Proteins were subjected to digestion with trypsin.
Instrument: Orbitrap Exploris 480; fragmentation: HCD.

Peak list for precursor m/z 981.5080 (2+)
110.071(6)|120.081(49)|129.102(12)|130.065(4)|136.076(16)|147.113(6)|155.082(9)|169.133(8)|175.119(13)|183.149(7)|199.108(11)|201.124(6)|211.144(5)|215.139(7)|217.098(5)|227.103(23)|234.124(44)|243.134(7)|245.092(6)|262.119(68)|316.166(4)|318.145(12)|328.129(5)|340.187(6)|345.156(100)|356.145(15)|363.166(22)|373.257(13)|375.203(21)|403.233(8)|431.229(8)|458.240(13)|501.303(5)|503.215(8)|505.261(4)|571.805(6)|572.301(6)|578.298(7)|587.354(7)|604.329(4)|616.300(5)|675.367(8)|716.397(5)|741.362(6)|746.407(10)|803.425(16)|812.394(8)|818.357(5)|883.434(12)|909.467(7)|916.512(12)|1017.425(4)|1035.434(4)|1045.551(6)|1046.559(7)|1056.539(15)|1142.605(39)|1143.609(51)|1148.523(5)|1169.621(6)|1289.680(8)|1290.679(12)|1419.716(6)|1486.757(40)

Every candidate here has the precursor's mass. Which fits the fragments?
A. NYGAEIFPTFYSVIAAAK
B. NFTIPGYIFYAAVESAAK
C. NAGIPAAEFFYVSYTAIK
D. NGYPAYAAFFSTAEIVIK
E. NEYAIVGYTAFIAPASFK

Option: B; peptide: NFTIPGYIFYAAVESAAK.

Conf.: secure, 99%
Ion assignments: 120.081 -> imm(F), 129.102 -> y1-H2O, 136.076 -> imm(Y), 147.113 -> y1, 155.082 -> int(PG), 183.149 -> int(IP-CO), 201.124 -> y2-NH3, 211.144 -> int(IP), 215.139 -> int(TI), 234.124 -> a2, 245.092 -> b2-NH3, 262.119 -> b2, 318.145 -> int(PGY), 345.156 -> b3-H2O, 363.166 -> b3, 431.229 -> int(IPGY), 458.240 -> b4-H2O, 505.261 -> y5, 578.298 -> int(PGYIF), 604.329 -> y6, 675.367 -> y7, 741.362 -> int(PGYIFY), 746.407 -> y8, 909.467 -> y9, 1056.539 -> y10, 1169.621 -> y11, 1486.757 -> y14
Likely interfering peptide: NFIPEEFLSDSELEFPELSEVDVVR [z=3] - 175.119 -> y1, 373.257 -> y3, 375.203 -> b3, 587.354 -> y5, 716.397 -> y6, 803.425 -> y7, 916.512 -> y8, 1045.551 -> y9, 1142.605 -> y10, 1289.680 -> y11